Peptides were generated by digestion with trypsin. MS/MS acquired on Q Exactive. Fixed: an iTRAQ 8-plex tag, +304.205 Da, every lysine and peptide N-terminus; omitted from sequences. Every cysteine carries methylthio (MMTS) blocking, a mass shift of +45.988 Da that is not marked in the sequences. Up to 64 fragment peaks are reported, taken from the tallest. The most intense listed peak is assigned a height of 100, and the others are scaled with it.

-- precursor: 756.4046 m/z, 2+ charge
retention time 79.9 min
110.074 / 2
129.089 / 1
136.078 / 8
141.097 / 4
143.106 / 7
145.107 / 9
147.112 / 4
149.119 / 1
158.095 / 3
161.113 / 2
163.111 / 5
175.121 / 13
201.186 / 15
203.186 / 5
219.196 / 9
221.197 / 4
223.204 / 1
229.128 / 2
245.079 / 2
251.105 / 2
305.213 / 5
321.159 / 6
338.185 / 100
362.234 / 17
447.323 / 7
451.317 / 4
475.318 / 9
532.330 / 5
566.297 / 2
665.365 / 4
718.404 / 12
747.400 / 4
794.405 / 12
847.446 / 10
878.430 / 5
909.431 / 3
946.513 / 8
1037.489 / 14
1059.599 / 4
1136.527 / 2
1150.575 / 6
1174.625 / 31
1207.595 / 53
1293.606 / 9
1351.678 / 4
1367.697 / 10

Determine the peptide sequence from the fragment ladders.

Neutral precursor mass: 1510.795 Da, from m/z 756.4046 at charge 2+.

y-ion ladder, read starting at the C-terminus, from H2O plus a proton (19.018):
y1 175.121: +156.103 = R
y2 338.185: +163.064 = Y
y4 566.297: +228.112 = perhaps D + L/I, or E + V, or M + P (order unknown)
y5 665.365: +99.068 = V
y6 794.405: +129.040 = E
y7 909.431: +115.026 = D
y ion 1037.489: +128.058 = perhaps Q, or A + G (order unknown)
y ion 1150.575: +113.086 = L/I
From the final y ion to the whole peptide (MH+): 361.23 = G with the terminal +304.21

Take a proton (1.007) as the start and read the b series from the N-terminus:
b1 362.234: +361.227 = G with the terminal +304.21
b2 475.318: +113.084 = L/I
b ion 718.404: +243.086 = perhaps D + Q, or E + N, or G + W (order unknown)
b ion 847.446: +129.042 = E
b ion 946.513: +99.067 = V
b ion 1059.599: +113.086 = L/I
b ion 1174.625: +115.026 = D
From the last b ion to the whole peptide (MH+ - H2O): 319.17 = perhaps R + Y (order unknown)

From these steps alone: GL[128.058]DEVLDYR. Each L may be isoleucine.

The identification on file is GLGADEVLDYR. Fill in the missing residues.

The gap of 128.058 is GA, calculated 128.059.
The whole peptide comes to 1510.793 Da, against 1510.795 measured.

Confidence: 0.99
Peak labels: 175.12 y(1), 338.19 y(2), 566.30 y(4), 665.37 y(5), 794.41 y(6), 909.43 y(7), 1037.49 y(9), 1150.58 y(10), 362.23 b(1), 475.32 b(2), 718.40 b(5), 847.45 b(6), 946.51 b(7), 1059.60 b(8), 1174.63 b(9), 321.16 y(2)-NH3, 447.32 a(2), 747.40 prec-H2O 2+, 245.08 internal DE, 136.08 imm. Y, 305.21 intact tag